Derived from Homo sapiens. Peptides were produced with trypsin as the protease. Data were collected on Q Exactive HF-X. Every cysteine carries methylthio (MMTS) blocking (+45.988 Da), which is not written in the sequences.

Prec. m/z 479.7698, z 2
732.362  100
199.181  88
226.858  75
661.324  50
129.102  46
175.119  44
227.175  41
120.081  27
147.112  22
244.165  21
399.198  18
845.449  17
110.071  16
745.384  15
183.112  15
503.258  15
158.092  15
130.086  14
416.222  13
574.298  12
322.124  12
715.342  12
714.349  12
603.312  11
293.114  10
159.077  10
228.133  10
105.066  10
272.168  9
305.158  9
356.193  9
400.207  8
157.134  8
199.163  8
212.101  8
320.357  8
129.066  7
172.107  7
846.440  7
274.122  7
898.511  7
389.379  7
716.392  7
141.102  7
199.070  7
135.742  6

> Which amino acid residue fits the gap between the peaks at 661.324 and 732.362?
gap=71.038; residue=alanine (A); residue mass=71.037

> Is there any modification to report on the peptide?
No, there is none to report.

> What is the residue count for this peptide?
10 residues long.

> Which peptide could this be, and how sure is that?
ILASASPSGR
Certainty: confident, 99%

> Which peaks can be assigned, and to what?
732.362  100 [y8]
199.181  88 [a2]
226.858  75 [unassigned]
661.324  50 [y7]
129.102  46 [unassigned]
175.119  44 [y1]
227.175  41 [b2]
120.081  27 [unassigned]
147.112  22 [unassigned]
244.165  21 [unassigned]
399.198  18 [y4-NH3]
845.449  17 [y9]
110.071  16 [unassigned]
745.384  15 [unassigned]
183.112  15 [unassigned]
503.258  15 [y5]
158.092  15 [y1-NH3]
130.086  14 [unassigned]
416.222  13 [y4]
574.298  12 [y6]
322.124  12 [unassigned]
715.342  12 [y8-NH3]
714.349  12 [y8-H2O]
603.312  11 [unassigned]
293.114  10 [unassigned]
159.077  10 [int(AS)]
228.133  10 [unassigned]
105.066  10 [unassigned]
272.168  9 [unassigned]
305.158  9 [unassigned]
356.193  9 [unassigned]
400.207  8 [unassigned]
157.134  8 [unassigned]
199.163  8 [unassigned]
212.101  8 [unassigned]
320.357  8 [unassigned]
129.066  7 [unassigned]
172.107  7 [unassigned]
846.440  7 [unassigned]
274.122  7 [unassigned]
898.511  7 [unassigned]
389.379  7 [unassigned]
716.392  7 [unassigned]
141.102  7 [unassigned]
199.070  7 [unassigned]
135.742  6 [unassigned]

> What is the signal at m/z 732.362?
The ion at m/z 732.362 is y8, corresponding to the last 8 residues (ASASPSGR), charge 1+.

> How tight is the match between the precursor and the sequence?
Error +0.7 ppm vs. calculated m/z 479.7694.